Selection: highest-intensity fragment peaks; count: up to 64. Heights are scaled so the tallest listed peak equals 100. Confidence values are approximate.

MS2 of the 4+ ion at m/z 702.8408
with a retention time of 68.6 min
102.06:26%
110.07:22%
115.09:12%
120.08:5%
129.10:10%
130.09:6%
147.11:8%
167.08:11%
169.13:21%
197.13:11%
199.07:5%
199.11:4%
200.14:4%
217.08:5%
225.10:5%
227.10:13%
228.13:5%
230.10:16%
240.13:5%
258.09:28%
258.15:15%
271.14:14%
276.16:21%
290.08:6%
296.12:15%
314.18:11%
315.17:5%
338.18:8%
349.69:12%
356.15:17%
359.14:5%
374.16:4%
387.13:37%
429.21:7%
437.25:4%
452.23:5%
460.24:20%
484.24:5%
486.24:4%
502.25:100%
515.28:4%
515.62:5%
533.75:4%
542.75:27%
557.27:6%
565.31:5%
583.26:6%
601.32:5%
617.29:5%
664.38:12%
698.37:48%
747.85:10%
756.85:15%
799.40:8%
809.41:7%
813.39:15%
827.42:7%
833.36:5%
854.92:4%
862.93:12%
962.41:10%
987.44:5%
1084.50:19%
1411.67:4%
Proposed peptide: AK(gg)DTSSEEVNLSHIVPC(cam)EPVPEEK (firm)
Theoretical neutral mass: 2807.3284 Da | Precursor mass error: +2.0 ppm | Matched intensity: 82% | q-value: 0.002 | Protein: Spartin (SPART, Q8N0X7) | Location: 389-412 | Organism: Homo sapiens | Measured neutral mass: 2807.334 Da | Residues whose order the peaks leave open: A1-K2, T4-S5, S6-E7, V9-H13, P21-E22
Ion assignments: 102.06 is immonium E, 110.07 is immonium H, 129.10 is y1-H2O, 130.09 is y1-NH3, 147.11 is y1, 169.13 is internal VP-CO, 197.13 is internal VP, 199.07 is internal DT-H2O, 199.11 is internal EP-CO, 200.14 is internal NL-CO, 217.08 is internal DT, 225.10 is internal SH, 227.10 is internal EP, 228.13 is internal NL, 230.10 is internal PC(cam)-CO, 258.09 is internal PC(cam), 258.15 is y2-H2O, 276.16 is y2, 290.08 is internal C(cam)E, 314.18 is b2, 315.17 is internal NLS, 338.18 is internal LSH, 349.69 is y6++, 356.15 is internal PEE, 387.13 is internal PC(cam)E, 429.21 is b3, 437.25 is internal SHIV, 452.23 is internal NLSH, 484.24 is y4-H2O, 502.25 is y4, 533.75 is y9-H2O++, 542.75 is y9++, 583.26 is internal PC(cam)EPV, 601.32 is y5, 617.29 is b5, 698.37 is y6, 747.85 is b13-H2O++, 756.85 is b13++, 809.41 is y7-H2O, 813.39 is b14++, 827.42 is y7, 833.36 is b7, 862.93 is b15++, 962.41 is b8, 987.44 is y8, 1084.50 is y9

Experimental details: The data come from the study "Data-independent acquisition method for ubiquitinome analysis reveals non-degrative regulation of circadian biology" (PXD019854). Material from Homo sapiens was analysed. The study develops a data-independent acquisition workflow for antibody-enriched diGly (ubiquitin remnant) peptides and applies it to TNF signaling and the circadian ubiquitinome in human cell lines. Sample details: strain: U2OS; material: cells; treatment: MG132 (proteasome inhibitor); dose: 10 µM; time: 4 h; medium: DMEM with 10% fetal bovine serum; extract: diGly (K-ε-GG) antibody enrichment; fraction: pool P2. Proteolysis was carried out with trypsin. Spectra from Q Exactive, fragmentation method HCD.